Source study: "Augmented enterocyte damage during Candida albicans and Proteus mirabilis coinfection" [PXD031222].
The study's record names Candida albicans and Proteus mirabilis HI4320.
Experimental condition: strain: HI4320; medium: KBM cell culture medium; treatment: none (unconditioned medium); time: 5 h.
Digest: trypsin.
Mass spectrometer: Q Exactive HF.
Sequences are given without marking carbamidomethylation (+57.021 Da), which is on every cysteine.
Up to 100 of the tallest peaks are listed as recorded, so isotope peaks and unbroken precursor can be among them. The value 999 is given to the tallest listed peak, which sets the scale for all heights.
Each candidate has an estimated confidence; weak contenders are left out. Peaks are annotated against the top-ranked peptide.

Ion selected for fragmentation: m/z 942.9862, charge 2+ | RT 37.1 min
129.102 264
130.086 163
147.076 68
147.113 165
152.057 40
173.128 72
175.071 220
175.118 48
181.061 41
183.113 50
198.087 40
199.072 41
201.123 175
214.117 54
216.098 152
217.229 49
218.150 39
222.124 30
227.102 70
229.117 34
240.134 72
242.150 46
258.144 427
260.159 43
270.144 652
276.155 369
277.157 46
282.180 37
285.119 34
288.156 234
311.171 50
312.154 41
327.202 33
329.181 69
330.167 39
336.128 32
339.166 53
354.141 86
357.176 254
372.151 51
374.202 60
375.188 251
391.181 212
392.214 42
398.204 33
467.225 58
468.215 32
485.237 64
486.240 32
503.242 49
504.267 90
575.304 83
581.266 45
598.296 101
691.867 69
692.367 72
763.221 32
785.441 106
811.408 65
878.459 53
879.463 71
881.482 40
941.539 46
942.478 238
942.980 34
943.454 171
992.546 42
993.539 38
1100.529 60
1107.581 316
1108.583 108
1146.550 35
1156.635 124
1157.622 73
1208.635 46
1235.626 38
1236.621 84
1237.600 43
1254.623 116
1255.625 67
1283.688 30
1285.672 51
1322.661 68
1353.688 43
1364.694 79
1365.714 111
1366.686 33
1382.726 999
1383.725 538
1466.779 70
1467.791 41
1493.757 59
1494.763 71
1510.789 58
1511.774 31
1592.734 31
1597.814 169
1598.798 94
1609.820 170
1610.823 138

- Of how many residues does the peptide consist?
  Its length is 17 residues.

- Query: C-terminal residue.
  Lysine (K).

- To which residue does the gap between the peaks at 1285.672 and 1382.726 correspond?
  gap=97.054; residue=proline (P); residue mass=97.053

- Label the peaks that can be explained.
  y(1) +K = 147.113; y(2) +E = 276.155; y(3) +D = 391.181; y(4) +I = 504.267; y(5) +A = 575.304; y(7) +PL = 785.441; y(10) +SQR = 1156.635; y(11) +E = 1285.672; y(12) +P = 1382.726; y(12)++ = 691.867; y(13) +Q = 1510.789; y(14) +S = 1597.814; b(2) +SS = 175.071; b(3) +I = 288.156; b(4) +S = 375.188; b(5) +Q = 503.242; b(10) = 1100.529; b(15) = 1609.820; y(1)-H2O = 129.102; y(1)-NH3 = 130.086; y(2)-H2O = 258.144; y(13)-NH3 = 1493.757; b(3)-H2O = 270.144; b(4)-H2O = 357.176; b(5)-H2O = 485.237; a(2) = 147.076; a(3) = 260.159; precursor++ = 942.980; internal SI-CO = 173.128; internal SI-H2O = 183.113; internal SQ-H2O = 198.087; internal SI = 201.123; internal SQ = 216.098; internal PE = 227.102; internal ID = 229.117; internal PLA = 282.180; internal ISQ-H2O = 311.171; internal ISQ = 329.181; internal PESQR = 598.296; y(2) isotope = 277.157; b(5)-H2O isotope = 486.240; y(12)++ isotope = 692.367; y(12) isotope = 1383.725; y(13)-NH3 isotope = 1494.763; b(15) isotope = 1610.823

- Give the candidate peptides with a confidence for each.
  SSISQPESQRPLAIDEK, probability 99%

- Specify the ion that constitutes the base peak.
  Ion y(12) is the peak at m/z 1382.726: the last 12 residues (PESQRPLAIDEK), charge 1+.

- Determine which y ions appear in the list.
  y1, y2, y3, y4, y5, y7, y10, y11, y12, y13 and y14.

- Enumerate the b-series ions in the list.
  b2, b3, b4, b5, b10 and b15.